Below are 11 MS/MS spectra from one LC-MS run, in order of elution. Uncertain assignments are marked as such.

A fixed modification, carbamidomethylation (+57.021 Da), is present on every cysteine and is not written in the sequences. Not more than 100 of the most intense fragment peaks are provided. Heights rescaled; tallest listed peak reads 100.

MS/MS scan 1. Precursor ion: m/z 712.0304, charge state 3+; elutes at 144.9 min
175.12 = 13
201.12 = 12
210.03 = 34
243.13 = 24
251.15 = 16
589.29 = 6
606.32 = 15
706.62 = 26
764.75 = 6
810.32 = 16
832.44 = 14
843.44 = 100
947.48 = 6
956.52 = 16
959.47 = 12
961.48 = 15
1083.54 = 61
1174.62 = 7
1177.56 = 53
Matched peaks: 201.12: internal IS | 243.13: internal EI | 589.29: y10^2+ | 832.44: y7 | 843.44: b7 | 956.52: b8 | 961.48: y8 | 1177.56: y10
Rank 1: LREIAEMISEEEIKDAEK at M+1
Confidence in the match: less likely
Also possible: LREIAEMISEEDIEKAEK at M+1 (less likely)
The fragments do not clearly separate these candidates.

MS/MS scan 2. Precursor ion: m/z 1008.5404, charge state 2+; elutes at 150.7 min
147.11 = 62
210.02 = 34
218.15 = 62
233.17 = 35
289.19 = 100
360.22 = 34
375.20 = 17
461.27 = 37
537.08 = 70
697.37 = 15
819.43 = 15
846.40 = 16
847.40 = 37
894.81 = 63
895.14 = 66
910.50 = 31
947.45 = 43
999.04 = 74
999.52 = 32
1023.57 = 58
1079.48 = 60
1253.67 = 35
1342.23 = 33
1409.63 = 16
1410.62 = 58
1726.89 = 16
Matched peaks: 147.11: y1 | 218.15: y2 | 289.19: y3 | 360.22: y4 | 461.27: y5 | 697.37: b14-H2O^2+ | 819.43: b17-NH3^2+ | 910.50: b9 | 999.04: p-NH3^2+ | 1023.57: b10 | 1253.67: b12
Rank 1: GRAAPLNMVITETGAATAAAK at M+2
Confidence in the match: highly likely
Also possible: none close
Modifications: none

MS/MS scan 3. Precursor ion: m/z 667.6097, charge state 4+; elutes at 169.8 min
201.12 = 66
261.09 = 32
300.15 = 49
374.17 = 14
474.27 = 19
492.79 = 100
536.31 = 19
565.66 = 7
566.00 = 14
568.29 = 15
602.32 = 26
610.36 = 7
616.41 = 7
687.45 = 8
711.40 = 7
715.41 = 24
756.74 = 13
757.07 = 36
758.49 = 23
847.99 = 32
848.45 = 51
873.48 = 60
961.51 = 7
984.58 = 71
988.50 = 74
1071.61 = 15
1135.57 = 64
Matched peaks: 300.15: b3 | 492.79: y9^2+ | 536.31: y10^2+ | 565.66: y16^3+ | 566.00: y16^3+ M+1 | 616.41: y5 | 687.45: y6 | 756.74: y22^3+ | 757.07: y22^3+ M+1 | 758.49: y7 | 847.99: y16^2+ | 984.58: y9 | 1071.61: y10
Rank 1: GLEVGACGLDPKVDLASPEAASILKR at M+1
Confidence in the match: highly likely
Also possible: none close
Modifications: only the fixed ones

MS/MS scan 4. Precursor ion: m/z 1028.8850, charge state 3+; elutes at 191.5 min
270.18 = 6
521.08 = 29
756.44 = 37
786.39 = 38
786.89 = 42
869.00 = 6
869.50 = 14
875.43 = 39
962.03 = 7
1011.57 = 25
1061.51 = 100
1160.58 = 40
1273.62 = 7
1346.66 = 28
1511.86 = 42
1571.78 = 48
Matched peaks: 270.18: b3 | 756.44: b15^2+ | 786.39: y12^2+ | 786.89: y12^2+ M+1 | 869.00: b17^2+ | 869.50: b17^2+ M+1 | 875.43: y7 | 962.03: b18^2+ | 1011.57: b19^2+ | 1061.51: y8 | 1160.58: y9 | 1346.66: y10 | 1511.86: b15 | 1571.78: y12
Rank 1: VGLVGLHIVHKTEGAPQWVWSTFEHVR at M+2
Confidence in the match: about even
Also possible: none close

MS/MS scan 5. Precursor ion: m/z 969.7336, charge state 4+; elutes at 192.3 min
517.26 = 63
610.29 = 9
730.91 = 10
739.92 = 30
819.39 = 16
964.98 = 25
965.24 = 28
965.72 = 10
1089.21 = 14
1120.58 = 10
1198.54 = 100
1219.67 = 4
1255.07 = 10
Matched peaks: 517.26: y5 | 610.29: b5 | 730.91: b14-H2O^2+ | 739.92: b14^2+ | 964.98: p-NH3^4+ | 965.24: p-NH3^4+ M+1 | 1120.58: y10 | 1198.54: y22^2+ | 1219.67: b12-H2O | 1255.07: y23^2+
Rank 1: EIMHVVSGALTVKLPGSDNWETFNAGDKFNVPADSK at M+2
Confidence in the match: about even
Also possible: none close

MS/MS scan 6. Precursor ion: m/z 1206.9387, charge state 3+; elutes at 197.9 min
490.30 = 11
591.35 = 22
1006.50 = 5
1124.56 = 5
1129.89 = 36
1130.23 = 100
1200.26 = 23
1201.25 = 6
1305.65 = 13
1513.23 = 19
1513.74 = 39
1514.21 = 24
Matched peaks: 490.30: y4 | 591.35: y5 | 1006.50: y9 | 1129.89: y31^3+ | 1130.23: y31^3+ M+1 | 1200.26: p-NH3^3+ | 1305.65: b24^2+ | 1513.23: b28^2+ | 1513.74: b28^2+ M+1
Rank 1: IDKPGADLDRIRNELSVEGVTSEDWGGDTPFVK at M+3
Confidence in the match: about even
Also possible: none close

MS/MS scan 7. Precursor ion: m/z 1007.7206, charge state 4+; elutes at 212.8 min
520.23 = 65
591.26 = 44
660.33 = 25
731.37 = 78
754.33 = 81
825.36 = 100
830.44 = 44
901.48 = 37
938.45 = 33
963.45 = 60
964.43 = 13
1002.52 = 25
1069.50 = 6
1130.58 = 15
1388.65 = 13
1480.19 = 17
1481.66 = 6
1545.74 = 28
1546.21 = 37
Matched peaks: 520.23: y4 | 591.26: y5 | 754.33: y6 | 825.36: y7 | 938.45: y8 | 963.45: b26^3+ | 1069.50: y9 | 1480.19: b27^2+ | 1545.74: b28^2+
Rank 1: ASLEDMLGSIKGNVYYARPQFCTDNGAMIAYAGCQR
Confidence in the match: about even
Also possible: none close

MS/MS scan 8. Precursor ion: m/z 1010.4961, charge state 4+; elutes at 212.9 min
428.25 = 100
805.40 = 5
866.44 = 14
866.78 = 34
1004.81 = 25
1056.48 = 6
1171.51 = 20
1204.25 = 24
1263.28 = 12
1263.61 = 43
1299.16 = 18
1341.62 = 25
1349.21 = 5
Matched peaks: 428.25: y4 | 866.44: b23^3+ | 866.78: b23^3+ M+1 | 1056.48: y10 | 1171.51: y11 | 1299.16: b23^2+ | 1341.62: y13
Rank 1: HLSEDEAQKTLDQALPFRDAFIAVGLDSSEMGHPPSK at M+2
Confidence in the match: about even
Also possible: none close

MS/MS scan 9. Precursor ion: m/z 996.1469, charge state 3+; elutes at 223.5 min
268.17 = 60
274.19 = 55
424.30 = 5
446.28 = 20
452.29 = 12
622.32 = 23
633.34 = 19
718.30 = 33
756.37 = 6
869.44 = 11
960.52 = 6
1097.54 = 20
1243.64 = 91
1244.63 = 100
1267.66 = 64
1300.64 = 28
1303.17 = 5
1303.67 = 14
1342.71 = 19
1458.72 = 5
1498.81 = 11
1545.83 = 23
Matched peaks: 718.30: b6 | 756.37: y6 | 869.44: y7 | 1097.54: y9 | 1244.63: y10 | 1458.72: y12
Rank 1: M[Oxidation]MRPGEPPTKDAAETLFNNLFFSAER at M+1
Confidence in the match: less likely
Also possible: MM[Oxidation]RPGEPPTKDAAETLFNNLFFSAER at M+1 (less likely)
Too few site-determining ions to place the modification firmly.

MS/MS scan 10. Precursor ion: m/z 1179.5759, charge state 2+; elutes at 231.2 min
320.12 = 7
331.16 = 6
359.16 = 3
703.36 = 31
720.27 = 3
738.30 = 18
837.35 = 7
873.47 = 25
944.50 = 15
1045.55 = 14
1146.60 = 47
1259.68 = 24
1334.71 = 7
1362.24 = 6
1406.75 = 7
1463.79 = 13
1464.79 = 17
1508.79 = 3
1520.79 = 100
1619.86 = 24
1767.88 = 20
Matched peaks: 331.16: a4 | 359.16: b4 | 703.36: y7 | 720.27: b7-H2O | 738.30: b7 | 837.35: b8 | 873.47: y9 | 944.50: y10 | 1045.55: y11 | 1146.60: y12 | 1259.68: y13 | 1406.75: y14 | 1520.79: y16 | 1619.86: y17
Rank 1: DSGVTDYVGGFITTAGIGAEEVAK at M+1
Confidence in the match: more likely than not
Also possible: DSGISDYVGGFITTAGIGAEEVAK at M+1 (less likely)
The fragments do not clearly separate these candidates.

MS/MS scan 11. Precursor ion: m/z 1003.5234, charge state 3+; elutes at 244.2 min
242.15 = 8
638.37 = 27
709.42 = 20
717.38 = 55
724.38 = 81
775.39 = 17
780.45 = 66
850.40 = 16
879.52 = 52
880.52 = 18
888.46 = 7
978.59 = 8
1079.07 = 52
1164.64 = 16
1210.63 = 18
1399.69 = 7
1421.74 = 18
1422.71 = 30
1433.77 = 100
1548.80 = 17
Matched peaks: 242.15: b3 | 638.37: y6 | 709.42: y7 | 717.38: y14^2+ | 780.45: y8 | 850.40: b9 | 879.52: y9 | 978.59: y10 | 1079.07: y21^2+ | 1433.77: y14 | 1548.80: y15
Rank 1: LGAYGSDSVPVLEGLDPGDWVVAAGGHVLR at M+2
Confidence in the match: highly likely
Also possible: none close
Modifications: none

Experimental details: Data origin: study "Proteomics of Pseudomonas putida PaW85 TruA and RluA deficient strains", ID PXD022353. The specimen is from Pseudomonas putida KT2440. Conditions of this sample: strain: PaW85 (KT2440 isogenic); material: whole cells; genotype: wild type; medium: M9 glucose + casamino acids; time: mid-log phase. Proteolysis: trypsin. Which instrument? LTQ Orbitrap XL.